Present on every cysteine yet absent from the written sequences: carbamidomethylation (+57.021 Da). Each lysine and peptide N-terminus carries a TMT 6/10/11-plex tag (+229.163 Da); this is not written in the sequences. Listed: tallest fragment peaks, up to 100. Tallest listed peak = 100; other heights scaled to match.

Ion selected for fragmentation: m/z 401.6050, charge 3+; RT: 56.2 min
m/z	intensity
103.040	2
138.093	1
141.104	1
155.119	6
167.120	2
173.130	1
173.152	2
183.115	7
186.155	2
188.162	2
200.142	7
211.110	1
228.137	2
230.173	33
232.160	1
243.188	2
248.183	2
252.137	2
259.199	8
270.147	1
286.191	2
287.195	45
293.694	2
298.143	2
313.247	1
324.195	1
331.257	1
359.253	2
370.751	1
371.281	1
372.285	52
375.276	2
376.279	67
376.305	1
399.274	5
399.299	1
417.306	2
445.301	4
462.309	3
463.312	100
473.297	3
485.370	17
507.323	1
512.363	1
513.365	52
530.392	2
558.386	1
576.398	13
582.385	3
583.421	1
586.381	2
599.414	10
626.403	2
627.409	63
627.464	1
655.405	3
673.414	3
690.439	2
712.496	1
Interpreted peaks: y1 = 376.279 | y2 = 463.312 | y2++ = 232.160 | y3 = 576.398 | y4 = 690.439 | b1 = 287.195 | b3 = 513.365 | b4 = 627.409 | y1-NH3 = 359.253 | y2-H2O = 445.301 | y3-H2O = 558.386 | y4-NH3 = 673.414 | a1 = 259.199 | a2 = 372.285 | a3 = 485.370 | a4 = 599.414 | IN-CO internal = 200.142 | IN internal = 228.137 | cleaved tag = 230.173
Proposed sequence: GLINLSK (confidence 99%)
Modifications: only the fixed ones | Calculated mass: 1201.7800 Da | Mass error: +10.9 ppm | Neutral mass: 1201.793 Da

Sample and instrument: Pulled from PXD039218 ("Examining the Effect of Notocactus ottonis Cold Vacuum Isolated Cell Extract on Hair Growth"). The proteins had been digested by trypsin. Spectra from Q Exactive, fragmentation method HCD.